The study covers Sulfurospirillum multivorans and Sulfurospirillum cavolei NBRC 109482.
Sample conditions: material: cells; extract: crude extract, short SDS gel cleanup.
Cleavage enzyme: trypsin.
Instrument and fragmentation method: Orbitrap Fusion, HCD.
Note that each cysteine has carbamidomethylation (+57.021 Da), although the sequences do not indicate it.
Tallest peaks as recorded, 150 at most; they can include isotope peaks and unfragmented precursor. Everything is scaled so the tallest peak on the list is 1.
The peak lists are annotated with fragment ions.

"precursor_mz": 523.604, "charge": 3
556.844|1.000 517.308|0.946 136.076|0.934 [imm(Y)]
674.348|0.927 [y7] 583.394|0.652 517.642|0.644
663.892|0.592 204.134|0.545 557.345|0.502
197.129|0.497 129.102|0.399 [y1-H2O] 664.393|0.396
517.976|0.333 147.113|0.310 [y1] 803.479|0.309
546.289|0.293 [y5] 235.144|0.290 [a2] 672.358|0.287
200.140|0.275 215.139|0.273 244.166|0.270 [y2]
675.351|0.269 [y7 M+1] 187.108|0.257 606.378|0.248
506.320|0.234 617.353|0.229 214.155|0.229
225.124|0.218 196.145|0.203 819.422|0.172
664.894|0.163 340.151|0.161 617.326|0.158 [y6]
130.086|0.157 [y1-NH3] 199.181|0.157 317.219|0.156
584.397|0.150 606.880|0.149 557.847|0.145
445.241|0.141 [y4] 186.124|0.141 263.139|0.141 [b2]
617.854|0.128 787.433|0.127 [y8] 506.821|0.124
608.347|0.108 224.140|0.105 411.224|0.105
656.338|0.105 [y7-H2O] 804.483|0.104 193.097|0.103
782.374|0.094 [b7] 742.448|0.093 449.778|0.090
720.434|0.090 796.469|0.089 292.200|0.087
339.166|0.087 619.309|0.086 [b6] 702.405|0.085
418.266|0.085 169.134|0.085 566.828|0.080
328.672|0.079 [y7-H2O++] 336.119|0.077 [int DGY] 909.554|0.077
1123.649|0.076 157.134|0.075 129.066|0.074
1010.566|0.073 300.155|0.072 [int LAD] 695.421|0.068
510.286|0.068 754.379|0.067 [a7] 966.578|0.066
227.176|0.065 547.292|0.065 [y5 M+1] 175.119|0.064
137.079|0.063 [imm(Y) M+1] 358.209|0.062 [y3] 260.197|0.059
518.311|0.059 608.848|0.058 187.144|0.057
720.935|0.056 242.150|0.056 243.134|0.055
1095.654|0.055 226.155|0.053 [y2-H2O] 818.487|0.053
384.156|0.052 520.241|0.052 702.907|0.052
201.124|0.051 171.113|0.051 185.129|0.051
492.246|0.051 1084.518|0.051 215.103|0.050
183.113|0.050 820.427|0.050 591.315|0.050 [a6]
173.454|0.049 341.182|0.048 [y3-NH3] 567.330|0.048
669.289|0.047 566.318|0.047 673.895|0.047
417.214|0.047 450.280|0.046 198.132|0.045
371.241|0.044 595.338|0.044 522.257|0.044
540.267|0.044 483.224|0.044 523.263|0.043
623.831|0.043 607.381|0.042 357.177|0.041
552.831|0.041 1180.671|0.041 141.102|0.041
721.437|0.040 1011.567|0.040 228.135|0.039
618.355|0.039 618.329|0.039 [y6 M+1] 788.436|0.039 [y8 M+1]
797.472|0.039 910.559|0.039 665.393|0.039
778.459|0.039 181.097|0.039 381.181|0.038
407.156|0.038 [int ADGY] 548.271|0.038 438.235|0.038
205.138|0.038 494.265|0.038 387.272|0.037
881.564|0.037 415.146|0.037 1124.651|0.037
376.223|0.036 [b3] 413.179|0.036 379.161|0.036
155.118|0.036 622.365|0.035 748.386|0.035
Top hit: YVLADGYLGATSNPK
Confidence in the match: almost certain
Mods: none | Elemental formula: C71H109N17O23 | Monoisotopic mass: 1567.7882 Da | Backbone bonds with an ion: 11 of 14 | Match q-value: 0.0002 | Source protein: Outer membrane porin (SMUL_0636, A0AA86AJX8) | Protein positions: 361-375 | Protein's organism: Sulfurospirillum multivorans | Stretches of unproven order: Y1-V2, A4-G6
Probable co-eluting peptide: QLDVTIRPNITIGK (3+), giving 204.134 is y2; 242.150 is b2; 317.219 is y3; 357.177 is b3; 418.266 is y4; 742.448 is y7